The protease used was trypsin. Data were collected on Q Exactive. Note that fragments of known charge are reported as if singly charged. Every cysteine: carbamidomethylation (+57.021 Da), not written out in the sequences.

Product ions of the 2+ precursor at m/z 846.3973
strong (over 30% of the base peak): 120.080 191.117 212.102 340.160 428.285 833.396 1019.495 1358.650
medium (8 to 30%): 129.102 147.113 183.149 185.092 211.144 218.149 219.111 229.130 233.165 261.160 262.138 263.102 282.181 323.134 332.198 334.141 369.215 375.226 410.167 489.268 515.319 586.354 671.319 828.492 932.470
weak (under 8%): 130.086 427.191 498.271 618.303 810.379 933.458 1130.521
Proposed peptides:
1. AFDPNQSVSQENIDK: 99%
Modifications: none | Calculated monoisotopic mass: 1690.7798 Da | Share of listed intensity explained: 61% | Cleavages seen: 10 of 14 | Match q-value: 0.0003 | Order not shown by the fragments: A1-F2, P4-Q6, S9-Q10
Peak assignments: y7 = 833.40; imm(F) = 120.08; y12 = 1358.65; internal PN = 212.10; a2 = 191.12; y9 = 1019.50; internal PNQ = 340.16; y2 = 262.14; b2 = 219.11; y1 = 147.11; y8 = 932.47; y1-H2O = 129.10; b3 = 334.14; y4 = 489.27; internal FD = 263.10; y3 = 375.23; y12-NH3^2 = 671.32; y5 = 618.30; y1-NH3 = 130.09; internal PNQS = 427.19; y10-NH3 = 1130.52